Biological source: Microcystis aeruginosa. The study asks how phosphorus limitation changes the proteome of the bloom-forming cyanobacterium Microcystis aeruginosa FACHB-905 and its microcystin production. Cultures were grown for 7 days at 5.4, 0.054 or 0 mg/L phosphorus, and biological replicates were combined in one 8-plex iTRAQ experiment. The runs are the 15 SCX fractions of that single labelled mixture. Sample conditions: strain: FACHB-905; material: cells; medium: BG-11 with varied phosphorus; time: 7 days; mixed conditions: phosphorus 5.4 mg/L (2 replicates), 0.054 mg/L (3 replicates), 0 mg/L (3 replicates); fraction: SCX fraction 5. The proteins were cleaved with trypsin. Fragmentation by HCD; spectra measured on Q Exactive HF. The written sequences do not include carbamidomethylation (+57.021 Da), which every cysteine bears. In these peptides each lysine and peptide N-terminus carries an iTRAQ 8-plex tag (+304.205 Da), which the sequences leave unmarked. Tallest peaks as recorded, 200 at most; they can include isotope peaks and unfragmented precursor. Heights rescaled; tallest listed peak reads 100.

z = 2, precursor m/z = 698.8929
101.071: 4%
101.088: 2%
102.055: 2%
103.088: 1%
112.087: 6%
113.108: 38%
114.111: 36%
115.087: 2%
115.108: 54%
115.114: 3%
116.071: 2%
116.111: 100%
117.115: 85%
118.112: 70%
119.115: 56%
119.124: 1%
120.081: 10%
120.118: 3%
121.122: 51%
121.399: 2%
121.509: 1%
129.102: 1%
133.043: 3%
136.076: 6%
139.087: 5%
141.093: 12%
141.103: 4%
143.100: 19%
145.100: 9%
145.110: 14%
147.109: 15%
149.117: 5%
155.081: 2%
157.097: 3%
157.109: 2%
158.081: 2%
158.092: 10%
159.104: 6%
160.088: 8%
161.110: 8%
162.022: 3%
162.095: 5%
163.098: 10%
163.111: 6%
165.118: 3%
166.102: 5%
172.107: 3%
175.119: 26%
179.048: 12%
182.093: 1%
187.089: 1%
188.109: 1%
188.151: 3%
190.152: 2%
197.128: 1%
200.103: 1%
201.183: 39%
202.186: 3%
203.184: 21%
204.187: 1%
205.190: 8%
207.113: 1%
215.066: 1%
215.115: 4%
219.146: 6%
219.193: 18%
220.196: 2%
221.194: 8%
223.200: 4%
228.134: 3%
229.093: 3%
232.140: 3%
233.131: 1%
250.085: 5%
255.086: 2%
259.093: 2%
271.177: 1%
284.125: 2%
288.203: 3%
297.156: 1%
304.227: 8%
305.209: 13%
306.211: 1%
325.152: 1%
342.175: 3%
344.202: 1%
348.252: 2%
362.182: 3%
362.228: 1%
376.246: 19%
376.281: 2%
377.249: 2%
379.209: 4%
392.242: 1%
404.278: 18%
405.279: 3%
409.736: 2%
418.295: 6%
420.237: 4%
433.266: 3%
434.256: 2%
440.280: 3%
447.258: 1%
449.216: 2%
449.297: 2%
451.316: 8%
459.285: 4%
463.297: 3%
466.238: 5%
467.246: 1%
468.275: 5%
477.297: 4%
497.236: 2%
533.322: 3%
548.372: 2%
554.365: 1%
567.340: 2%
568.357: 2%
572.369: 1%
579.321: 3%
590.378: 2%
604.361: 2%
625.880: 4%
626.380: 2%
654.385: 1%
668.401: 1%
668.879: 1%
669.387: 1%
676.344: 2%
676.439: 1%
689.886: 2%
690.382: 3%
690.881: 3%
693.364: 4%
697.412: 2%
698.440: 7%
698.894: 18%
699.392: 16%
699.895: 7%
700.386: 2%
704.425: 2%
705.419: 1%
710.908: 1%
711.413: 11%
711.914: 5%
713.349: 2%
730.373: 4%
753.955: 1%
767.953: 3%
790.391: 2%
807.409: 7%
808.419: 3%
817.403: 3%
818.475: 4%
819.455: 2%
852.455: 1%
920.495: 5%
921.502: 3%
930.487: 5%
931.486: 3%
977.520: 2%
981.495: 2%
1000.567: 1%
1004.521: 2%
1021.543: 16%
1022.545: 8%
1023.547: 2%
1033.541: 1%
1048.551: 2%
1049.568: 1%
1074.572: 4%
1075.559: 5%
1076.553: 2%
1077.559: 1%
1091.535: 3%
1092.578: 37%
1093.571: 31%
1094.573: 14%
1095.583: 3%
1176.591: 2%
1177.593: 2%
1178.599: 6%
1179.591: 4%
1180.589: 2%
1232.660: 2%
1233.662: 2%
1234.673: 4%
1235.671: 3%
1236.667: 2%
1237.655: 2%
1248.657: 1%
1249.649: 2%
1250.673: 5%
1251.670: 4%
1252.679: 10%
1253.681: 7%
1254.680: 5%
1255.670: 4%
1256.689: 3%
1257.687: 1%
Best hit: ATINNLSFGR
Confidence in the match: 99%
PTMs: only the fixed ones; Elemental formula: C54[13C]7H101N18[15N]O18; Calculated monoisotopic mass: 1395.7777 Da; Precursor mass error: -4.6 ppm; Matched intensity: 51%; Specificity: one end was not made by the enzyme; Residues the ladder does not order: none
Annotated peaks: 116.111 reporter, 117.115 reporter, 118.112 reporter, 119.115 reporter, 115.108 reporter, 121.122 reporter, 113.108 reporter, 114.111 reporter, 175.119 y1, 376.246 b1, 698.894 parent^2, 699.392 parent^2+i, 1021.543 y9, 158.092 y1-NH3, 1022.545 y9+i, 699.895 parent^2+2i, 807.409 y7, 112.087 imm. R-NH3, 920.495 y8, 466.238 y4, 477.297 b2, 818.475 b5, 215.115 y2-NH3, 459.285 b2-H2O, 379.209 y3, 693.364 y6, 579.321 y5, 342.175 internal-INN, 120.118 reporter, 232.140 y2, 362.182 y3-NH3, 690.382 parent-NH3^2, 690.881 parent-NH3^2+i, 808.419 y7+i, 921.502 y8+i, 115.114 reporter, 348.252 a1, 704.425 b4, 449.216 y4-NH3, 590.378 b3, 377.249 b1+i, 790.391 y7-NH3, 676.344 y6-NH3, 1023.547 y9+2i, 449.297 a2, 1004.521 y9-NH3, 689.886 parent-H2O^2, 157.109 y1-H2O, 572.369 b3-H2O, 1000.567 b7-H2O, 467.246 y4+i